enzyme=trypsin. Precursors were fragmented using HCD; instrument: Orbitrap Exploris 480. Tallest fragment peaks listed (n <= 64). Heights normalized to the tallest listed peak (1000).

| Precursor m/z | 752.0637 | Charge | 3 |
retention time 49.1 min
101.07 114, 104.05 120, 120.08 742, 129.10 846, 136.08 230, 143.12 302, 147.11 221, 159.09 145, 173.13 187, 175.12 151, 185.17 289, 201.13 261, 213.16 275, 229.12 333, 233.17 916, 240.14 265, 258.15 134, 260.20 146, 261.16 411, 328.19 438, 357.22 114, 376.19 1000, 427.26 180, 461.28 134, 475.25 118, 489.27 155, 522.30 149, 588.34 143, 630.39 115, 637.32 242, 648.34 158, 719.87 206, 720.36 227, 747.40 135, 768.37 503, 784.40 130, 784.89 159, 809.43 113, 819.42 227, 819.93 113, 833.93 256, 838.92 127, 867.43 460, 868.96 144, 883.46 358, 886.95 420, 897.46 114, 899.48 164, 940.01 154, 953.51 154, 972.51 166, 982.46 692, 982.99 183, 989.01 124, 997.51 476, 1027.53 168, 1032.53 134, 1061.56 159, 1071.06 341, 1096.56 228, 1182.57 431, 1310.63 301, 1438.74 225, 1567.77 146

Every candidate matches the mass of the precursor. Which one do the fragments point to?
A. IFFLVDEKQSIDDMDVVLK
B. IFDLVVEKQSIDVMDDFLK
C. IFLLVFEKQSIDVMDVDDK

The answer is B. Tally of matched b and y ions: 7 for A, 23 for B and 4 for C.

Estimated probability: 0.99
What each peak is:
147.11,y1
260.20,y2
522.30,y4
637.32,y5
768.37,y6
867.43,y7
982.46,y8
1182.57,y10
1310.63,y11
1438.74,y12
719.87,y12++
1567.77,y13
784.40,y13++
833.93,y14++
883.46,y15++
940.01,y16++
997.51,y17++
1071.06,y18++
261.16,b2
376.19,b3
489.27,b4
588.34,b5
809.43,b14++
129.10,y1-H2O
989.01,y17-NH3++
233.17,a2
173.13,SI-CO internal
185.17,LV-CO internal
201.13,SI internal
213.16,LV internal
229.12,DL internal
240.14,EK-H2O internal
258.15,EK internal
328.19,DLV internal
427.26,DLVV internal
101.07,immonium Q
104.05,immonium M
120.08,immonium F